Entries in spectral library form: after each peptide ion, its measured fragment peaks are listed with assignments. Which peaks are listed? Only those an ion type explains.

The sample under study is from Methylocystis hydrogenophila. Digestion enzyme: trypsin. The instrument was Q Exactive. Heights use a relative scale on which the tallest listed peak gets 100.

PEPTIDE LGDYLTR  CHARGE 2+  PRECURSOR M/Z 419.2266
	[86.097]=100 <L/I immonium>
	[136.076]=6 <Y immonium>
	[143.118]=7 <a2>
	[158.093]=1 <y1-17>
	[171.113]=11 <b2>
	[175.119]=7 <y1>
	[259.140]=2 <y2-17>
	[276.167]=5 <y2>
	[286.139]=5 <b3>
	[336.119]=2 <GDY internal>
	[389.252]=7 <y3>
	[552.314]=16 <y4>
	[667.340]=13 <y5>
	[706.354]=1 <y6-18>
	[724.362]=29 <y6>
P(correct): 0.99